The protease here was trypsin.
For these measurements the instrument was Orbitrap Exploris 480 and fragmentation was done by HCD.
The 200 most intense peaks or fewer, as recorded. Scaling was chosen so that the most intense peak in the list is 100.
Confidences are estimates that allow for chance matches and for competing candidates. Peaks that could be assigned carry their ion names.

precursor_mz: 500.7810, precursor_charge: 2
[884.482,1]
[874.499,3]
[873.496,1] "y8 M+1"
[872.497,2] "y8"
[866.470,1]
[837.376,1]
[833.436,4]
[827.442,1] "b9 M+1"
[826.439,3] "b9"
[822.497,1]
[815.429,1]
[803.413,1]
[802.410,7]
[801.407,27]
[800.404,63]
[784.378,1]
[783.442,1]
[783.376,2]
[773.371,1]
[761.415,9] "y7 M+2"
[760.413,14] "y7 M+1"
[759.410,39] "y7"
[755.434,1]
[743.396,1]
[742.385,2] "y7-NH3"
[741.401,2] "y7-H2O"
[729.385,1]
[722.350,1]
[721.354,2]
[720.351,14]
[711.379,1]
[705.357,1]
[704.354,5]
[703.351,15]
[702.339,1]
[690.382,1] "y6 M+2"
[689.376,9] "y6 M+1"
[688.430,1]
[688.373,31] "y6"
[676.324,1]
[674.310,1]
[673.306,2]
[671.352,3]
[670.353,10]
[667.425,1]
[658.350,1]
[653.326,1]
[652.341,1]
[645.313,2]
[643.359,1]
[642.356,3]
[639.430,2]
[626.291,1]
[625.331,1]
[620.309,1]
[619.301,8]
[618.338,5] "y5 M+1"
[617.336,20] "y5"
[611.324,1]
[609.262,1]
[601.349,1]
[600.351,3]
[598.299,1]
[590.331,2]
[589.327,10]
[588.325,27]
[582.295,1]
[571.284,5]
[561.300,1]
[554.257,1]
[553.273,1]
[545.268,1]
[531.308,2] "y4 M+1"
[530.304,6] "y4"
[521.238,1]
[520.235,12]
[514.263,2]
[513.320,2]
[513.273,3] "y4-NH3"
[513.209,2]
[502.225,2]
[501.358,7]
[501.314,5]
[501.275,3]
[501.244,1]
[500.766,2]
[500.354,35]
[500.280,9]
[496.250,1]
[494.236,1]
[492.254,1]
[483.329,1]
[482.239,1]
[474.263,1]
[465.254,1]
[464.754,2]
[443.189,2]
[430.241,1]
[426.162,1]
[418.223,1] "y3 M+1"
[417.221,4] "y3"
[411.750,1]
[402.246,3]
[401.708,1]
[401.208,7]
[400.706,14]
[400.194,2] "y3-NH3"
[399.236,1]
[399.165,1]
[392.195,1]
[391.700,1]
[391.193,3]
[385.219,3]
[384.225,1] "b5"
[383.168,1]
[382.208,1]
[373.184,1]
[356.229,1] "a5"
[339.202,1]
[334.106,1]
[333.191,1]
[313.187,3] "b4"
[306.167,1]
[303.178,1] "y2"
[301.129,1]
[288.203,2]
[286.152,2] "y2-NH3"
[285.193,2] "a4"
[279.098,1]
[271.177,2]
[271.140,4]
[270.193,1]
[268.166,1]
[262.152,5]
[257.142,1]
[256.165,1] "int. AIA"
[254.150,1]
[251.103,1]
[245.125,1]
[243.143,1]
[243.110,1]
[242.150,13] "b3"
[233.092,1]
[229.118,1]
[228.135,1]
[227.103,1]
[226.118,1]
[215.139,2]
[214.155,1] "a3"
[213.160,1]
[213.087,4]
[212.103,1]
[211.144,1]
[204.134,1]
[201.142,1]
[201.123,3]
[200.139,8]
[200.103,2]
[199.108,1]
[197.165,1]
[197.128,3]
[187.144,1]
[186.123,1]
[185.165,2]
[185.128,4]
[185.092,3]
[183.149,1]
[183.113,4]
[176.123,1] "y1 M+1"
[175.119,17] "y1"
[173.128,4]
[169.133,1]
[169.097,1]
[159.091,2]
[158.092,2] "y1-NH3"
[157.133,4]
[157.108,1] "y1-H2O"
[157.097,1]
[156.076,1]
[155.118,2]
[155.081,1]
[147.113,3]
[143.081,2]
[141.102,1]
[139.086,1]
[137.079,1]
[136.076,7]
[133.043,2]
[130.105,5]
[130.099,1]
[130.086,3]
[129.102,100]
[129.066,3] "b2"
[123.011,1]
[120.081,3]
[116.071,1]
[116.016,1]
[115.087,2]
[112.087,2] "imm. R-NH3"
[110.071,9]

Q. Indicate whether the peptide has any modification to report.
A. No, none to report.

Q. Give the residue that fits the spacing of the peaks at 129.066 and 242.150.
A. The gap amounts to 113.084; the matching residue is leucine or isoleucine (L/I) at residue mass 113.084.

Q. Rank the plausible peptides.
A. GAIAASLNQR
Confidence in the match: 99%